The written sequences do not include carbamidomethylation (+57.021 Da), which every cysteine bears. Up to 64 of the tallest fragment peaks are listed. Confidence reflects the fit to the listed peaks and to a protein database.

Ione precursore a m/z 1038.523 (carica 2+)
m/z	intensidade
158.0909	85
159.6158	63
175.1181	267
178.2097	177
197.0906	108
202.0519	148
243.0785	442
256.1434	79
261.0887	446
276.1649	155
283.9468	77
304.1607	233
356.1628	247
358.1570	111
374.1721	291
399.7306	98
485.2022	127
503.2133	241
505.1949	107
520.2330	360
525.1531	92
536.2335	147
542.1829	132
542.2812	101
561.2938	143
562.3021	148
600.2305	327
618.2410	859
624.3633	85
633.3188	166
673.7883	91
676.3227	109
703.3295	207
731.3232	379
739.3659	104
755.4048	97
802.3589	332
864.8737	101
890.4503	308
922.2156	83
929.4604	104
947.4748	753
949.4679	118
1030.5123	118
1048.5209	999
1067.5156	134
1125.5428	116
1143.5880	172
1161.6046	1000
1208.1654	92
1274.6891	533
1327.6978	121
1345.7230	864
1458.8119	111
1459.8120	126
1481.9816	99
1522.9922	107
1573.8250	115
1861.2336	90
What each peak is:
158.0909,y1-NH3
175.1181,y1
197.0906,b2-CH4SO
243.0785,b2-H2O
261.0887,b2
304.1607,y2
356.1628,b3-H2O
358.1570,internal LED
374.1721,b3
485.2022,b4-H2O
503.2133,b4
505.1949,internal M(ox)LED
520.2330,y4
600.2305,b5-H2O
618.2410,b5
633.3188,y5
703.3295,a6
731.3232,b6
802.3589,b7
890.4503,y8
929.4604,y9-H2O
947.4748,y9
1030.5123,y10-H2O
1048.5209,y10
1143.5880,y11-H2O
1161.6046,y11
1274.6891,y12
1345.7230,y13
1458.8119,y14
1459.8120,y14 iso1
1573.8250,y15
Candidate: (ac)-AM(ox)LEDIAILTGGTVISEER, 85%; or something else, 15%
Monoisotopic mass: 2075.0456 Da
Share of listed intensity explained: 77%
Bonds covered: 14 of 18

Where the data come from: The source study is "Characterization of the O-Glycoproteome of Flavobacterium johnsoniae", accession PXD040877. The origin of the sample is Flavobacterium johnsoniae UW101. Sample conditions: strain: UW101; material: soluble fraction; extract: SDS-PAGE gel bands, trypsin digest. Enzymatic digestion was performed using trypsin. Mass spectrometer: Orbitrap Fusion Lumos.